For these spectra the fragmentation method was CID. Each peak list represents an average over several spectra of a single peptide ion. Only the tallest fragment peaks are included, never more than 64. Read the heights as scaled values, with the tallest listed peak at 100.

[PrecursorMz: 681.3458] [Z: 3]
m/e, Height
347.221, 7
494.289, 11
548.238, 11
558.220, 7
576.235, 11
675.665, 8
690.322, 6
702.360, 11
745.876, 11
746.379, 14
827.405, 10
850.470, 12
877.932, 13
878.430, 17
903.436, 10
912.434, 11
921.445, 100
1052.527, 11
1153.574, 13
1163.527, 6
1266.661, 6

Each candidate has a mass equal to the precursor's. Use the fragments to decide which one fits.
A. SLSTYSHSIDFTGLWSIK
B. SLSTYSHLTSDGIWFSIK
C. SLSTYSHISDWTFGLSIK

Selected: B, SLSTYSHLTSDGIWFSIK. For the b and y ions, the match counts are 7 for A, 11 for B and 8 for C.

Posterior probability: 99%
Explained peaks: 347.22 -> y3+; 494.29 -> y4+; 850.47 -> y7+; 1052.53 -> y9+; 1153.57 -> y10+; 1266.66 -> y11+; 702.36 -> y12++; 745.88 -> y13++; 827.41 -> y14++; 877.93 -> y15++; 921.45 -> y16++; 912.43 -> y16-H2O++; 675.67 -> precursor-NH3+++; 746.38 -> y13++ M+1; 878.43 -> y15++ M+1